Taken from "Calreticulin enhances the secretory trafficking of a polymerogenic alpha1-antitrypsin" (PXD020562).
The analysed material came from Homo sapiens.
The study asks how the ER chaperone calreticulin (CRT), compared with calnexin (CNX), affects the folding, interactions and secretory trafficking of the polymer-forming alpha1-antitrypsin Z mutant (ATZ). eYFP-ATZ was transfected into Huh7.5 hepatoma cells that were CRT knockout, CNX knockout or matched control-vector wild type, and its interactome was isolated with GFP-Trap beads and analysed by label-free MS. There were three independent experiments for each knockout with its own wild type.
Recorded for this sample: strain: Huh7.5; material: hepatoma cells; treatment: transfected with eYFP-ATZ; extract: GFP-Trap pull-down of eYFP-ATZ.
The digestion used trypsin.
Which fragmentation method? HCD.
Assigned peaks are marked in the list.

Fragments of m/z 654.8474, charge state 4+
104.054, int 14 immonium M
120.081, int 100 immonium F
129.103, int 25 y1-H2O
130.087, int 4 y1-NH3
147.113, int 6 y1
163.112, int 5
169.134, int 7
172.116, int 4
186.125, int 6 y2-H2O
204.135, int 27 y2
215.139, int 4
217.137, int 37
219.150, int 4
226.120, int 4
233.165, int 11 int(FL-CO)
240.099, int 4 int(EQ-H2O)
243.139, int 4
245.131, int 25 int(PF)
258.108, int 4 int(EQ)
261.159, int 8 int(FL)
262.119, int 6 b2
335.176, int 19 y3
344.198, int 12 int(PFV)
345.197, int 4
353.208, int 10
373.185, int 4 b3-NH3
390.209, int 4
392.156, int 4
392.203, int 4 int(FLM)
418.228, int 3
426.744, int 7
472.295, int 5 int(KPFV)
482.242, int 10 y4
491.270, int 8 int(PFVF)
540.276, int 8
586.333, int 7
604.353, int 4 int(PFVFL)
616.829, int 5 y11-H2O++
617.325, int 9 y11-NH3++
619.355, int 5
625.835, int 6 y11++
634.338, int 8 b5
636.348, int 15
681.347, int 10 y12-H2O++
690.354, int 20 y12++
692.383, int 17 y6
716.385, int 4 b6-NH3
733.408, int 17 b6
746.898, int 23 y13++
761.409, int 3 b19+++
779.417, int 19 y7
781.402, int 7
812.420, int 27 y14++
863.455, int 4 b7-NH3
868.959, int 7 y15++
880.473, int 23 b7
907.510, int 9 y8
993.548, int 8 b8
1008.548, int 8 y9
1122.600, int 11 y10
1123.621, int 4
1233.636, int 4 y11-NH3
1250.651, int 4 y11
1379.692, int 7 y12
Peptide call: FNKPFVFLMIEQNTKSPLFMGK - 99%
Mods: none
Chemical formula: C124H190N28O30S2
Precursor error: -1.5 ppm
Protein match: Alpha-1-antitrypsin (SERPINA1, P01009)
Residues: 390-411
Order taken from the database: F1-N2, K3-F5, P17-L18